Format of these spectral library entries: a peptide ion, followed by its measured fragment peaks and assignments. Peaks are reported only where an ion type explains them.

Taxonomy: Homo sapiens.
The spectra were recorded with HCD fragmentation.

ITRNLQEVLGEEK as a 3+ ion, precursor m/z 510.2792
129.10 59.4 <y1-H2O>,
130.09 13.1 <y1-NH3>,
147.11 18.3 <y1>,
171.11 8.8 <internal LG>,
187.07 14.9 <internal GE>,
197.13 15.6 <b2-H2O>,
215.14 10.9 <b2>,
241.08 24.9 <internal EE-H2O>,
258.11 5.8 <internal QE>,
258.14 48.3 <y2-H2O>,
259.09 9.1 <internal EE>,
276.16 53.8 <y2>,
300.16 11.9 <internal LGE>,
316.11 10.7 <internal GEE>,
387.19 17.2 <y3-H2O>,
419.23 5.9 <b7-H2O++>,
429.20 11.4 <internal LGEE>,
462.22 98.9 <y4>,
557.30 5.9 <y5-H2O>,
575.30 100.0 <y5>,
674.37 43.9 <y6>,
785.40 14.2 <y7-H2O>,
803.41 32.5 <y7>
Posterior probability: 90%

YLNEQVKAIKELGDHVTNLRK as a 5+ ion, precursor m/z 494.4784
101.07 5.5 <immonium Q>,
102.05 11.1 <immonium E>,
110.07 17.9 <immonium H>,
129.10 26.1 <y1-H2O>,
136.08 100.0 <immonium Y>,
173.13 4.2 <internal VT-CO>,
183.11 6.7 <internal VT-H2O>,
200.14 7.7 <y3-NH3++>,
201.12 7.1 <internal VT>,
216.10 3.7 <internal TN>,
226.08 3.5 <internal NE-H2O>,
228.13 7.1 <internal LN>,
244.09 4.7 <internal NE>,
249.16 35.0 <a2>,
277.15 4.9 <b2>,
434.26 5.9 <y7++>,
438.24 8.8 <b7++>,
520.28 8.4 <y9++>,
530.34 4.3 <y4>,
576.82 6.1 <y10++>,
577.33 6.8 <y10++ iso1>,
631.39 18.8 <y5>,
641.35 7.1 <y11++>,
705.39 4.9 <y12++>,
730.46 4.8 <y6>,
731.40 4.5 <y19+++>,
797.46 3.8 <y14++>
Posterior probability: 99%

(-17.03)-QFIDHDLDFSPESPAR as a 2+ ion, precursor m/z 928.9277
169.10 5.9 <internal PA>,
175.12 25.5 <y1>,
185.09 5.8 <internal SP>,
225.10 20.4 <internal DH-CO>,
227.10 12.1 <internal PE>,
253.09 31.7 <internal DH>,
326.18 20.2 <y3-NH3>,
343.21 26.6 <y3>,
368.12 20.5 <internal DHD>,
430.24 62.0 <y4>,
481.20 13.8 <internal IDHD>,
624.28 37.5 <b5>,
656.34 91.6 <y6>,
685.82 13.0 <y12++>,
721.30 6.1 <b6-H2O>,
739.31 100.0 <b6>,
743.37 56.3 <y7>,
872.42 5.1 <y8-H2O>,
890.44 90.9 <y8>,
949.41 9.8 <b8-H2O>,
967.42 56.5 <b8>,
1005.47 74.3 <y9>,
1086.50 12.0 <a9>,
1114.49 16.0 <b9>,
1118.55 62.2 <y10>,
1183.51 15.6 <b10-H2O>,
1201.52 11.1 <b10>,
1216.56 13.3 <y11-NH3>,
1233.58 74.3 <y11>,
1370.65 13.2 <y12>,
1427.63 5.3 <b12>,
1485.67 5.6 <y13>
Posterior probability: 99%

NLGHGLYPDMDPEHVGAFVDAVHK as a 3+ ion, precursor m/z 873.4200
110.07 100.0 <immonium H>,
129.10 13.2 <y1-H2O>,
136.08 12.2 <immonium Y>,
147.11 10.2 <y1>,
167.09 12.6 <internal GH-CO>,
195.09 10.6 <internal GH>,
200.14 15.9 <a2>,
228.13 13.6 <b2>,
237.13 12.1 <internal HV>,
266.16 34.5 <y2-H2O>,
284.17 58.4 <y2>,
364.16 20.0 <internal PEH>,
383.24 9.7 <y3>,
394.22 14.0 <a4>,
422.21 25.5 <b4>,
454.28 18.4 <y4>,
459.15 25.0 <internal PDMD>,
462.21 9.2 <b5-NH3>,
463.23 9.8 <internal PEHV>,
479.24 15.7 <b5>,
564.32 11.4 <a6>,
569.31 11.6 <y5>,
575.30 9.0 <b6-NH3>,
590.32 34.2 <y11++>,
592.32 33.3 <b6>,
694.36 8.9 <y13-H2O++>,
703.37 56.1 <y13++>,
738.36 15.9 <b7-NH3>,
755.38 51.9 <b7>,
788.84 26.3 <b14++>,
815.44 14.1 <y7>,
826.41 17.2 <y15++>,
867.41 11.5 <p-H2O+++>,
867.75 20.1 <p-NH3+++>,
886.47 9.6 <y8>,
932.44 34.6 <y17++>,
943.50 78.7 <y9>,
967.46 15.8 <b9>,
1013.97 13.5 <y18++>,
1042.57 28.7 <y10>,
1099.03 16.7 <y20++>,
1196.07 8.9 <y22++>,
1213.53 45.2 <b11>,
1405.72 16.3 <y13>
Posterior probability: 99%